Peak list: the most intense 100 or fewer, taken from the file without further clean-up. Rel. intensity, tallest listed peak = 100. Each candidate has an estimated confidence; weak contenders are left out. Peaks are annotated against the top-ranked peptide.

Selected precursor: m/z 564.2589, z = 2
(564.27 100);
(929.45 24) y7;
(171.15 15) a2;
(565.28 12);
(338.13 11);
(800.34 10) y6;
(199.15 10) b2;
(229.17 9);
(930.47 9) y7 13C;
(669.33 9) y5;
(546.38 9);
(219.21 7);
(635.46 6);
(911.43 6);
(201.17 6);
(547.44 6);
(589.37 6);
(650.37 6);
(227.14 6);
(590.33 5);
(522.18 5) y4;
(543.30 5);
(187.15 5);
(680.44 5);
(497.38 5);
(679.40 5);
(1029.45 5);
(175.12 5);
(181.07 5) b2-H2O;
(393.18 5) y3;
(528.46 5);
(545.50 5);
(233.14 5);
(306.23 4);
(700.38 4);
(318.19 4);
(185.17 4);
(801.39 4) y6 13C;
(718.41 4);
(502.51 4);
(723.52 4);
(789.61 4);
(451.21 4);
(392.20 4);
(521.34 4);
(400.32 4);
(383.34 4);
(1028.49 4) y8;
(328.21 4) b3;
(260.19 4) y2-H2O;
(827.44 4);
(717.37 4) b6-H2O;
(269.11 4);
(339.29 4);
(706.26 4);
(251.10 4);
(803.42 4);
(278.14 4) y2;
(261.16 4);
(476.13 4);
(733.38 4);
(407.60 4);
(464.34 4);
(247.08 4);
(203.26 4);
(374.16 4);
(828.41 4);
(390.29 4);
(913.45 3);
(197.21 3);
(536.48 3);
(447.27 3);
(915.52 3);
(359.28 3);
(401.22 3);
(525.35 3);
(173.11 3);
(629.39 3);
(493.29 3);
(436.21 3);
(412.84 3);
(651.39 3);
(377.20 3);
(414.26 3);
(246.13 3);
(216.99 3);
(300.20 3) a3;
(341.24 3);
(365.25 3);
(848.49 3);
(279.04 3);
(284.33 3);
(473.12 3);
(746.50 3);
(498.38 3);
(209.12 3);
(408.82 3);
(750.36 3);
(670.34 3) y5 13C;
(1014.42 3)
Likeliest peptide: VVEMFEDMK
P(correct): 0.99
Also possible: none
Modifications: none | Theoretical neutral mass: 1126.5039 Da | Mass error: -0.6 ppm | Intensity explained: 21% | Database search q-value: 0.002 | Order not fixed by the main ion series: M8-K9

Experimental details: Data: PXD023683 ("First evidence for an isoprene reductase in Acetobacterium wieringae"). The sample: organism: enrichment culture (Acetobacterium wieringae and Comamonas sp.); material: cells; medium: H2/bicarbonate minimal medium; treatment: no isoprene; time: 10 days. The digesting enzyme was trypsin. Mass spectrometer: Orbitrap Fusion Lumos. Fragmentation method: HCD. Expect fragment mass errors of up to 0.5 m/z.